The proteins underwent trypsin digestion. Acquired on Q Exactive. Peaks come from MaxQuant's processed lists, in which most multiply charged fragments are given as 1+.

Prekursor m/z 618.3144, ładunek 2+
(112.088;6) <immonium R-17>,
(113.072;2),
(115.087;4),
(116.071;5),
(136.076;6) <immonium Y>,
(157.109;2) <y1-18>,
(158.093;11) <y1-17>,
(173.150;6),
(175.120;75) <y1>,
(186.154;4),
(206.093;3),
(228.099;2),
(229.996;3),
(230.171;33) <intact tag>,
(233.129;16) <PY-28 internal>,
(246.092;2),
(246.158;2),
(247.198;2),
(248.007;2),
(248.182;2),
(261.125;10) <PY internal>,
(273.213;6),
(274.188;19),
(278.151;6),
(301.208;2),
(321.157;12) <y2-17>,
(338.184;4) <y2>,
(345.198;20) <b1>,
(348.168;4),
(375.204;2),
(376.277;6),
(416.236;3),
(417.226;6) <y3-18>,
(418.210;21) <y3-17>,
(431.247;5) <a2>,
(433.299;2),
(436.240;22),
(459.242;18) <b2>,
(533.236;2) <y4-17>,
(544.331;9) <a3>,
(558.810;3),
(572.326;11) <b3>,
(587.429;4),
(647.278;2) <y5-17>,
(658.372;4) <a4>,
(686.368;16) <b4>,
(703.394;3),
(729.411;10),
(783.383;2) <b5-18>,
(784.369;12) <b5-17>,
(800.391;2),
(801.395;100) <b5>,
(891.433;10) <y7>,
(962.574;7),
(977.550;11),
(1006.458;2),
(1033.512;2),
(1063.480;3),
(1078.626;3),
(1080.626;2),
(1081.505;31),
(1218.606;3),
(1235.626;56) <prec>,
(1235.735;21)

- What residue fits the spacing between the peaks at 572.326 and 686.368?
  The interval measures 114.042 and matches asparagine (N), residue mass 114.043.

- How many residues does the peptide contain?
  Length: 8 residues.

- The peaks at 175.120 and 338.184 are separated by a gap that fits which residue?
  A difference of 163.064 is observed; it matches tyrosine (Y), residue mass 163.063.

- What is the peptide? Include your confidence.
  [+229.1629]-DNLNDPYR 99%

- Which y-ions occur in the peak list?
  y1, y2 and y7.